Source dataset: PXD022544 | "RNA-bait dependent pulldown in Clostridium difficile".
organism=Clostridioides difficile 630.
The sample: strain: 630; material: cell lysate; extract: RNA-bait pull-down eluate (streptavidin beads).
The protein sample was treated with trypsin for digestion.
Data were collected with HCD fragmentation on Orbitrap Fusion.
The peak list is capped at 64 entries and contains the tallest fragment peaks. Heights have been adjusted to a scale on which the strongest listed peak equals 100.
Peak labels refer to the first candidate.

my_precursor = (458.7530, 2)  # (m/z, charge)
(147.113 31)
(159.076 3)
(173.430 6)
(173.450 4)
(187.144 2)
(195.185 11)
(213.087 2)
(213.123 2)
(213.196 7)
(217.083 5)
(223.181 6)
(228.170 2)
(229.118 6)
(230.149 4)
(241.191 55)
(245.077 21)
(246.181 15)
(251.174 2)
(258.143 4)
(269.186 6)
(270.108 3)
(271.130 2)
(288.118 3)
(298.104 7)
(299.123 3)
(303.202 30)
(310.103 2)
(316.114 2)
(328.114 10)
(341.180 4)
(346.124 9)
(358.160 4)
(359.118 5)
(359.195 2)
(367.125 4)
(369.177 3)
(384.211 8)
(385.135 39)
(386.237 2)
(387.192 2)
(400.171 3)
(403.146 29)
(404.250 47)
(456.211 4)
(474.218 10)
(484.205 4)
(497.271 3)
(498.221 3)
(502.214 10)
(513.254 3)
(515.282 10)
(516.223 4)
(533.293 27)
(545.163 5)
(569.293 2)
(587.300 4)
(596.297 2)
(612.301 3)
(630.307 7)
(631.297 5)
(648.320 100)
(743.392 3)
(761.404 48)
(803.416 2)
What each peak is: y6 at 648.320, a2 at 241.191, y7 at 761.404, y4 at 404.250, y1 at 147.113, y3 at 303.202, int DETG at 403.146, y5 at 533.293, int DE at 245.077, y2 at 246.181, y5-H2O at 515.282, int DET-H2O at 328.114, int DET at 346.124, b3 at 384.211, y6-H2O at 630.307, int ID at 229.118, b2 at 269.186, y6-NH3 at 631.297, int DE-CO at 217.083, y5-H2O^2+ at 258.143, int IDE at 358.160, y7-H2O at 743.392, b4 at 513.254, int ETG at 288.118, int TG at 159.076, int ETG-H2O at 270.108, b2-H2O at 251.174, y4-H2O at 386.237, b5-H2O at 596.297, y2-H2O at 228.170
Interpretation: (+42.01)-IIDETGVK
Confidence in the match: 85%
Other contenders: none of these (prob. 15%)
PTMs: acetylation on the N-terminus; Molecular formula: C40H69N9O15; Theoretical neutral mass: 915.4913 Da; Precursor error: +0.1 ppm; Residues whose order the peaks leave open: none